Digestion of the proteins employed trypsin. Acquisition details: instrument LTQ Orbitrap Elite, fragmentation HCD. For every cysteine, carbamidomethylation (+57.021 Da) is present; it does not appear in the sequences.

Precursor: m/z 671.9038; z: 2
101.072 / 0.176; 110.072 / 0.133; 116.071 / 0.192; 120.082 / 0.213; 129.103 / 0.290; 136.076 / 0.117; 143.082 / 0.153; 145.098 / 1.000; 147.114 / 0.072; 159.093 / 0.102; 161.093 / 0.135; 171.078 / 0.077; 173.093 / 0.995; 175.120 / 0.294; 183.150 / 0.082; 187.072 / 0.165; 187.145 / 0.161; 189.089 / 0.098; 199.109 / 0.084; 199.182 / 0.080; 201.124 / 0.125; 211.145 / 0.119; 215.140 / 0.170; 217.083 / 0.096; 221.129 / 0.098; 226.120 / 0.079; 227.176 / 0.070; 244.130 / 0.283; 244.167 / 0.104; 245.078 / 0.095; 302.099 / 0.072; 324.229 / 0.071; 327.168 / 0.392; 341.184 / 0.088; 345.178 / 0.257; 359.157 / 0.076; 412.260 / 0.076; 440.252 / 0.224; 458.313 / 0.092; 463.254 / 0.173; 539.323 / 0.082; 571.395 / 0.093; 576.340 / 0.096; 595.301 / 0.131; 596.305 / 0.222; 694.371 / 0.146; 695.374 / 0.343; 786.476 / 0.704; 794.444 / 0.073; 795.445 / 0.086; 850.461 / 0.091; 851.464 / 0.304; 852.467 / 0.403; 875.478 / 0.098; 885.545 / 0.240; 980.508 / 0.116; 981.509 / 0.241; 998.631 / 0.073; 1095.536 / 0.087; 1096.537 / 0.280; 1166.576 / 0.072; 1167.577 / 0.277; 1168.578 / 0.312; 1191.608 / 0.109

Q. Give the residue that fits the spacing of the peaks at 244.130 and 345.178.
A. The gap amounts to 101.048; the matching residue is threonine (T) at residue mass 101.048.

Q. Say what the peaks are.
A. 786.476: y_7; 327.168: b_4-H2O; 129.103: y_1-H2O; 244.130: b_3; 345.178: b_4; 885.545: y_8; 440.252: b_5-H2O; 101.072: Imm-Q; 463.254: y_4; 576.340: y_5; 539.323: b_6-H2O; 226.120: b_3-H2O; 998.631: y_9; 147.114: y_1; 324.229: internal PLL

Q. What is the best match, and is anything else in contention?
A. SGVTIVPLLSQTK (0.99)

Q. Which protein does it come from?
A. Malate dehydrogenase (MDH1-1, Q5AMP4), residues 193 to 205.

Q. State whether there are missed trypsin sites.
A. It has none.

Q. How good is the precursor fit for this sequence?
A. Calculation gives m/z 671.9007, hence an error of +4.7 ppm.

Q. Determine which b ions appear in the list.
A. b3 and b4.